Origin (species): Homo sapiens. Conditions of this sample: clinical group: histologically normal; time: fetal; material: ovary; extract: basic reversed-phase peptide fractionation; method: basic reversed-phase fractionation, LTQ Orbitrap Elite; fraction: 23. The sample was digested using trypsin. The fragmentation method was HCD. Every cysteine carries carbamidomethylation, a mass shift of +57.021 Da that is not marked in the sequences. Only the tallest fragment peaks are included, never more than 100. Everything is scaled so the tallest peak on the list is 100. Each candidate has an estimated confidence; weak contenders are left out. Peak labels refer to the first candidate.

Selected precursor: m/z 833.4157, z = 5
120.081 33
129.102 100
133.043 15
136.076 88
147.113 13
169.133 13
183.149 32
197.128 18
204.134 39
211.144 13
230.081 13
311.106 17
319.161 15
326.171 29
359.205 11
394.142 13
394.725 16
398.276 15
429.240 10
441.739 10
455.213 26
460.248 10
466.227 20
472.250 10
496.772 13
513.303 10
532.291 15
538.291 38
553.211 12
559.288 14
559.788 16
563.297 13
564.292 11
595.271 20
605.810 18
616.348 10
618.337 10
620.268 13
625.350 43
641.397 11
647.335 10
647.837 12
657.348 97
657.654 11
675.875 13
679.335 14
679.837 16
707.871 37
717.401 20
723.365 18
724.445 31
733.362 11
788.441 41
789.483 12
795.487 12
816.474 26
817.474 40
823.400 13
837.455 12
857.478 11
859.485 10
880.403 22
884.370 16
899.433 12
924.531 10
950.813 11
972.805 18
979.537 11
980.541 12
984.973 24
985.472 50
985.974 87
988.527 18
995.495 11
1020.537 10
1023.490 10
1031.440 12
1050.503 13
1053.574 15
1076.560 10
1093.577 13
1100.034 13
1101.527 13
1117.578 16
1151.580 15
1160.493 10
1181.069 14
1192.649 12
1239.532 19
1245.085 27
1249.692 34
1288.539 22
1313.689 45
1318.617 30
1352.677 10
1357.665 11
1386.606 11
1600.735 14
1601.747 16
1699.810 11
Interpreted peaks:
563.297: y5
788.441: y7
394.725: y7^2
859.485: y8
988.527: y9
1117.578: y10
559.288: y10^2
1313.689: y12
657.348: y12^2
707.871: y13^2
472.250: y13^3
398.276: b4
513.303: b5
641.397: b6
857.478: b8
429.240: b8^2
1020.537: b9
1151.580: b10
1245.085: b22^2
1318.617: b23^2
724.445: y7-CH4SO
795.487: y8-CH4SO
924.531: y9-CH4SO
1053.574: y10-CH4SO
1249.692: y12-CH4SO
625.350: y12-CH4SO^2
675.875: y13-CH4SO^2
129.102: a2
326.171: int PVE
455.213: int PVEE
120.081: immonium F
136.076: immonium Y
559.788: y10^2 iso1
Proposed peptides: {"GVKIDKTDYMVGSYGPRAEEYEFLTPVEEAPKGM(ox)LAR": "probable"}
Monoisotopic mass: 4162.0391 Da; Precursor error: +0.7 ppm; Bonds covered: 15 of 36; Observed mass: 4162.042 Da; Stretches of unproven order: G1-I4, T7-D8, V11-E22, P26-V27, P31-K32, G33-R37